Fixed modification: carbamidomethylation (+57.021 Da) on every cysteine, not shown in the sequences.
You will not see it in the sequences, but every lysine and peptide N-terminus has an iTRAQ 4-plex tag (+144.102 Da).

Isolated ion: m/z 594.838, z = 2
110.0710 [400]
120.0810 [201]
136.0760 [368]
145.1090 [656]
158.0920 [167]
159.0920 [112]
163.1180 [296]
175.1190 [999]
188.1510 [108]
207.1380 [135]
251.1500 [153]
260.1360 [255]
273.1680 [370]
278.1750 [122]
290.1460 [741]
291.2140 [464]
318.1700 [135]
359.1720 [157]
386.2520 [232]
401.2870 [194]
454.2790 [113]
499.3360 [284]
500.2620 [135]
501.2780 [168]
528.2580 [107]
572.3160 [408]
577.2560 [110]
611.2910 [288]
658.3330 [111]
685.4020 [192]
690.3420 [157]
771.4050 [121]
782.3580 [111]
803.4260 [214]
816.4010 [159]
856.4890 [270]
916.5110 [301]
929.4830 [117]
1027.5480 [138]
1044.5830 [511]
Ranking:
- QLLLTADDR (99%)
PTMs: only the fixed ones; Theoretical neutral mass: 1187.6632 Da; Backbone bonds with an ion: 6 of 8; Precursor neutral mass: 1187.661 Da; Stretches of unproven order: T5-D7
Ions assigned: 145.11 [tag ion], 158.09 [y1-NH3], 175.12 [y1], 273.17 [b1], 290.15 [y2], 386.25 [b2], 499.34 [b3], 577.26 [y5], 690.34 [y6], 803.43 [y7], 916.51 [y8]

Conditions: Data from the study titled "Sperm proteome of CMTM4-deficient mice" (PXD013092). The sample comes from Mus musculus. The sample: material: sperm; itraq mix: Cmtm4 knockout and wild type. The peptides come from proteins digested with trypsin. The mass spectrometer used for acquisition was Q Exactive.